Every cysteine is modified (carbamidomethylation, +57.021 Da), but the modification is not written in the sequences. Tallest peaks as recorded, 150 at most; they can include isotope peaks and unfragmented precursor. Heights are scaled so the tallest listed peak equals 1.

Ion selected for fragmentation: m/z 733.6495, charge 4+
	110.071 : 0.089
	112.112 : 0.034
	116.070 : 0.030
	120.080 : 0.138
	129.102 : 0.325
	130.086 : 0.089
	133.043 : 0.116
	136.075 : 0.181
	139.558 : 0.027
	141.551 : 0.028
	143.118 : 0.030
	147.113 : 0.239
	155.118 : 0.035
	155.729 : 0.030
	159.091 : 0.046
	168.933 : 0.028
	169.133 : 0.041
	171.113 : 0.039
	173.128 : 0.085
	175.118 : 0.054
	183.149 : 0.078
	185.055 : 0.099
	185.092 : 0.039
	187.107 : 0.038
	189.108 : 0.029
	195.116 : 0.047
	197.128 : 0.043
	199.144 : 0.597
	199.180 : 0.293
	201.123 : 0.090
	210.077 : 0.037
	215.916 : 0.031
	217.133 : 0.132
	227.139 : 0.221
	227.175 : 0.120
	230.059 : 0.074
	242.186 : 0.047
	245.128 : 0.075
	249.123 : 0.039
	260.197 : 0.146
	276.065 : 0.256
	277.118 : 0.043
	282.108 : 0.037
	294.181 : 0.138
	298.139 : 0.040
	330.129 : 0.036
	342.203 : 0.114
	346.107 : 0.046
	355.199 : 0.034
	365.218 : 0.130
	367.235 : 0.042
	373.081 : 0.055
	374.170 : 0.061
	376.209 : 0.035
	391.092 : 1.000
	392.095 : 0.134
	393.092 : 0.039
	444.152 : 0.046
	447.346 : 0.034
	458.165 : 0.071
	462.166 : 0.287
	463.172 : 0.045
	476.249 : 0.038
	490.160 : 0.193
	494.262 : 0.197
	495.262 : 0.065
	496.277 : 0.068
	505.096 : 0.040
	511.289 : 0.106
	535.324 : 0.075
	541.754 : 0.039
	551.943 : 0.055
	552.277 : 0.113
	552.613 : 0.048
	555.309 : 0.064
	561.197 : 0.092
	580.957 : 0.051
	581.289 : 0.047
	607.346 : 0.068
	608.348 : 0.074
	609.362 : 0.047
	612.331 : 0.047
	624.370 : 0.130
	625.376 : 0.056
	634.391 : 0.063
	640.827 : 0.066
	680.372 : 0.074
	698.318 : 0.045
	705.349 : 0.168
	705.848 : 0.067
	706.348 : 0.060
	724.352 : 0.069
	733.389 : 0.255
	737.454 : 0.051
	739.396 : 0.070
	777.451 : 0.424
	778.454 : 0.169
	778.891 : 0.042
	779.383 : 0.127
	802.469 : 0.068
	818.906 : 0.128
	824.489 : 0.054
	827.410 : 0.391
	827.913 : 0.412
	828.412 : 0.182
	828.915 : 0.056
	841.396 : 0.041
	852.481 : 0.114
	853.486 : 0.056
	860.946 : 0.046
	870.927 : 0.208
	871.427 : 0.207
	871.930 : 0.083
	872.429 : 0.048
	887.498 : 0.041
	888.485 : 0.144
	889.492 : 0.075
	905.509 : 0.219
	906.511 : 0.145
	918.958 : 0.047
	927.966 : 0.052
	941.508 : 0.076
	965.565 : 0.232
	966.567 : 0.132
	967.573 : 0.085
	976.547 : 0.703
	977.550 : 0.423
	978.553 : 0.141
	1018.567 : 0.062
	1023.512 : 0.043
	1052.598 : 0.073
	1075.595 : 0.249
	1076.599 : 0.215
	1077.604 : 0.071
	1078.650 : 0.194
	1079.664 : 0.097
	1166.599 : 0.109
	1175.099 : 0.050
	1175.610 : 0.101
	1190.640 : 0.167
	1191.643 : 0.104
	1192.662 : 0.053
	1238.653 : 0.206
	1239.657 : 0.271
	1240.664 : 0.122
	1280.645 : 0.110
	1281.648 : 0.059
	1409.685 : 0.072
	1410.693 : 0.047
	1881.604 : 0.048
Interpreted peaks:
| m/z | ion |
|---|---|
| 120.08 | immonium F |
| 129.10 | y1-H2O |
| 130.09 | y1-NH3 |
| 136.08 | immonium Y |
| 147.11 | y1 |
| 199.18 | a2 |
| 227.18 | b2 |
| 242.19 | y2-H2O |
| 260.20 | y2 |
| 342.20 | b3 |
| 374.17 | internal-PFE |
| 496.28 | internal-PDGLL |
| 551.94 | y15^3 |
| 580.96 | y16^3 |
| 581.29 | y16^3 M+1 |
| 609.36 | internal-PDGLLL |
| 640.83 | y12^2 |
| 705.35 | y13^2 |
| 705.85 | y13^2 M+1 |
| 706.35 | y13^2 M+2 |
| 777.45 | b7-H2O |
| 778.45 | b7-H2O M+1 |
| 778.89 | y14^2 |
| 802.47 | y7 |
| 824.49 | a8 |
| 827.41 | y15^2 |
| 827.91 | y15^2 M+1 |
| 828.41 | y15^2 M+2 |
| 828.92 | y15^2 M+3 |
| 852.48 | b8 |
| 853.49 | b8 M+1 |
| 870.93 | y16^2 |
| 871.43 | y16^2 M+1 |
| 871.93 | y16^2 M+2 |
| 872.43 | y16^2 M+3 |
| 918.96 | y17-NH3^2 |
| 965.57 | b9 |
| 966.57 | b9 M+1 |
| 967.57 | b9 M+2 |
| 1078.65 | b10 |
| 1166.60 | y11 |
| 1175.10 | y22^2 |
| 1175.61 | y22^2 M+1 |
| 1280.65 | y12 |
| 1281.65 | y12 M+1 |
| 1409.69 | y13 |
| 1410.69 | y13 M+1 |
Match: IIDIKPDGLLLSPFENSGGYGKLDEIK
How sure: almost certain, 99%
Chemical formula: C134H215N31O42
Precursor error: +1.6 ppm
Share of listed intensity explained: 36%
Neutral mass: 2930.569 Da
Probably co-isolated: CDDVAQGLIEAFK (2+), giving b2 276.07, y2 294.18, y3 365.22, b3 391.09, b4 490.16, y4 494.26, b5 561.20, y5 607.35, y8 905.51, y9 976.55, y11 1190.64

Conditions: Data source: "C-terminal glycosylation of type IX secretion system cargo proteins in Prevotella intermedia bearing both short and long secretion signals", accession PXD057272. Origin (species): Prevotella intermedia ATCC 25611 = DSM 20706. Recorded for this sample: strain: ATCC 25611; medium: brain-heart infusion and tryptic soy broth with hemin, vitamin K and cysteine; time: 24 h growth. Proteins were cut into peptides with trypsin. Measured on Orbitrap Fusion Lumos.